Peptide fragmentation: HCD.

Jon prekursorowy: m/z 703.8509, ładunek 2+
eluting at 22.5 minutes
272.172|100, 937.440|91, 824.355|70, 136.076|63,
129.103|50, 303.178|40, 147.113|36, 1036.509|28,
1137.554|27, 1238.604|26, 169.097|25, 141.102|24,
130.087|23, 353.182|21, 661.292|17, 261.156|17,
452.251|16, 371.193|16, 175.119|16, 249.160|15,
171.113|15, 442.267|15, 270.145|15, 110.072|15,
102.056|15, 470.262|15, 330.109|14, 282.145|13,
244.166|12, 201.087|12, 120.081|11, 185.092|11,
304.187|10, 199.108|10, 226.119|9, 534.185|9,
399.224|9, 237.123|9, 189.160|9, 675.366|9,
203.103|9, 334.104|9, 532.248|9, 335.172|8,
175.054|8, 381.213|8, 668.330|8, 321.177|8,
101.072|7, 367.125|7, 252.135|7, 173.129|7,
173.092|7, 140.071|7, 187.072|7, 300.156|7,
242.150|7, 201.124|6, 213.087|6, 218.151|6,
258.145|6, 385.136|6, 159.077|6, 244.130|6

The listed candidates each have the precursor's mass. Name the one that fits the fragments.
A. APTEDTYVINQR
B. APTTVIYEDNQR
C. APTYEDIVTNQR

Choice B (APTTVIYEDNQR).

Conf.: confident
Labelled peaks:
| m/z | ion |
|---|---|
| 937.440 | y7 |
| 824.355 | y6 |
| 136.076 | imm Y |
| 303.178 | y2 |
| 1036.509 | y8 |
| 1137.554 | y9 |
| 1238.604 | y10 |
| 169.097 | b2 |
| 141.102 | a2 |
| 353.182 | b4-H2O |
| 661.292 | y5 |
| 452.251 | b5-H2O |
| 371.193 | b4 |
| 175.119 | y1 |
| 171.113 | int. PT-CO |
| 442.267 | a5 |
| 270.145 | b3 |
| 102.056 | imm E |
| 470.262 | b5 |
| 282.145 | int. PTT-H2O |
| 185.092 | int. TT-H2O |
| 199.108 | int. PT |
| 399.224 | int. PTTV |
| 203.103 | int. TT |
| 532.248 | y4 |
| 668.330 | y11^2 |
| 101.072 | imm Q |
| 252.135 | b3-H2O |
| 173.129 | int. TV-CO |
| 300.156 | int. PTT |
| 242.150 | a3 |
| 201.124 | int. TV |